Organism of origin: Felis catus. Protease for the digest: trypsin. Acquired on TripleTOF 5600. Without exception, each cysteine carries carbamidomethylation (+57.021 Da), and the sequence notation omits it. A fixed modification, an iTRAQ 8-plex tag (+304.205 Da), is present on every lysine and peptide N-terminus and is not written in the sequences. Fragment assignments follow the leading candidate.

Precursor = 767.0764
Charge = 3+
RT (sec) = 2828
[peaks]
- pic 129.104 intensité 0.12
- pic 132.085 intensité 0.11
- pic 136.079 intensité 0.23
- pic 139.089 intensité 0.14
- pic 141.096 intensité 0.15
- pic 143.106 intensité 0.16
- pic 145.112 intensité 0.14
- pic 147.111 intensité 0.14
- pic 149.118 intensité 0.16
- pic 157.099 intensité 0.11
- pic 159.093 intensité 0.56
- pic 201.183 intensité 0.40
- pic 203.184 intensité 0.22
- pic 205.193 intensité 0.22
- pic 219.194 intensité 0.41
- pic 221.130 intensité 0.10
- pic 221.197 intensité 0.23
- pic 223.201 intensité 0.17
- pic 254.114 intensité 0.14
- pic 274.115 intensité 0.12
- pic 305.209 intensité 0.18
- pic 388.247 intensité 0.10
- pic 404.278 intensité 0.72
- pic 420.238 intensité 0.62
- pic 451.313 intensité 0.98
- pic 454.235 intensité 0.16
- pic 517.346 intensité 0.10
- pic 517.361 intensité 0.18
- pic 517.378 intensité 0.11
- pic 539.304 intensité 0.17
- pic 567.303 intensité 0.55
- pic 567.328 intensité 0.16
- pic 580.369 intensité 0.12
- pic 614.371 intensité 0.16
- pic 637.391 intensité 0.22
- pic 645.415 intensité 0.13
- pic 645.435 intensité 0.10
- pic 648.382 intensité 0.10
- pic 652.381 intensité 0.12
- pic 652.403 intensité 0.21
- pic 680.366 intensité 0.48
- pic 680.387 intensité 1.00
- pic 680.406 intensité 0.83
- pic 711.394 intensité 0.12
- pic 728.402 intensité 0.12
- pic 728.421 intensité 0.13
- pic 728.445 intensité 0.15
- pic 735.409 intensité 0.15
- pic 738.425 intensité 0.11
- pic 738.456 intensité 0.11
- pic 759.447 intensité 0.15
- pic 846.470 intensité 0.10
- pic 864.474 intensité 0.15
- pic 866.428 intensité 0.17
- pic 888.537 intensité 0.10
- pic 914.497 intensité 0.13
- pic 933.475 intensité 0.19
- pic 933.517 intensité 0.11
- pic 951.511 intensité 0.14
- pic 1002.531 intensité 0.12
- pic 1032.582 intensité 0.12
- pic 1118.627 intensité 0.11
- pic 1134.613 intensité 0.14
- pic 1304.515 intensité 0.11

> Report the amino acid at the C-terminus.
Lysine (K).

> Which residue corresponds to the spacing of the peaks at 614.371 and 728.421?
The residue mass of asparagine (N) is 114.043, which matches the gap of 114.050.

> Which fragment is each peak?
451.313 y(1)
614.371 y(2)
728.421 y(3)
914.497 y(4)
420.238 b(1)
567.303 b(2)
680.387 b(3)
864.474 b(5)
951.511 b(6)
711.394 y(3)-NH3
846.470 b(5)-H2O
933.475 b(6)-H2O
1032.582 b(7)-H2O
539.304 a(2)
652.403 a(3)
159.093 imm. W
305.209 cleaved tag

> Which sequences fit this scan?
1) DFLPSSVTFSWNYK | 0.99

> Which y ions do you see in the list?
y1, y2, y3 and y4.

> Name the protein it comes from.
Ig-like domain-containing protein (A0ABI7Y275), residues 7 to 20.

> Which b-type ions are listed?
b1, b2, b3, b5 and b6.